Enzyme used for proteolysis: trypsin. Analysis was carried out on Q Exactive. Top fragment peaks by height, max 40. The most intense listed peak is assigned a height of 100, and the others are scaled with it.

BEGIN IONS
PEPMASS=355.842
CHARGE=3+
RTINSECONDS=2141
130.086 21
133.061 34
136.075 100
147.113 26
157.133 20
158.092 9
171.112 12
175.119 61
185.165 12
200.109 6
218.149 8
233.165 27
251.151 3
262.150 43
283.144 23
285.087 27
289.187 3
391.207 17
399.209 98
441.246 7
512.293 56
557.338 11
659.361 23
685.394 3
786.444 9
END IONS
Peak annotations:
175.119  y1
262.150  y2
399.209  y3
200.109  y3++
512.293  y4
659.361  y5
158.092  y1-NH3
251.151  int(IH)
136.075  imm(Y)
Possible peptides:
- DQYFIHSR (99%)
PTMs: none | Chemical formula: C48H68N14O14 | Theoretical neutral mass: 1064.5039 Da | Share of listed intensity explained: 61% | Bond coverage: 5 of 7 | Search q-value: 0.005 | Observed mass: 1064.504 Da | Residues the ladder does not order: D1-Y3